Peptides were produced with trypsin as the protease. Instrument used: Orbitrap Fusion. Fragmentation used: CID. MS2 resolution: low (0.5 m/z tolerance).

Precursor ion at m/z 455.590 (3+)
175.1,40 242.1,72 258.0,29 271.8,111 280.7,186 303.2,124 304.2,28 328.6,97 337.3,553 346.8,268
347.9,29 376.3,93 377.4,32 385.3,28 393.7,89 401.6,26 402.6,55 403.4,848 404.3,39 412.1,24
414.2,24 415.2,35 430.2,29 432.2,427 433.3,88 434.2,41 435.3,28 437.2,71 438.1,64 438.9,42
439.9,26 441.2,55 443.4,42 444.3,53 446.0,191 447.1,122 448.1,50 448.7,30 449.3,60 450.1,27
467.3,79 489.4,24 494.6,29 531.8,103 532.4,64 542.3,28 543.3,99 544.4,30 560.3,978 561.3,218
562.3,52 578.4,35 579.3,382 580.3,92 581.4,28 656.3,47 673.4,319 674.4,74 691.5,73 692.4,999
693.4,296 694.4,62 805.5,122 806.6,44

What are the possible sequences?
(+229.16)-AFMIIQEQR, probability 0.99

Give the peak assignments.
- 175.1: y1
- 271.8: y4-H2O++
- 280.7: y4++
- 303.2: y2
- 337.3: y5++
- 346.8: b4++
- 393.7: y6++
- 403.4: b5++
- 414.2: y3-H2O
- 415.2: y3-NH3
- 432.2: y3
- 433.3: y3 13C
- 467.3: b6++
- 531.8: b7++
- 543.3: y4-NH3
- 544.4: y4-NH3 13C
- 560.3: y4
- 561.3: y4 13C
- 579.3: b3
- 580.3: b3 13C
- 673.4: y5
- 692.4: b4
- 693.4: b4 13C
- 805.5: b5
- 806.6: b5 13C

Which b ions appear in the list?
b3, b4, b5, b6 and b7.

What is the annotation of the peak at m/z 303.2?
The peak at m/z 303.2 belongs to y2, i.e. the last 2 residues (QR), charge 1+.

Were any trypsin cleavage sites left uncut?
Missed cleavages: none.

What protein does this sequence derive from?
CUB domain-containing protein 1 (CDCP1, Q9H5V8), residues 604 to 612.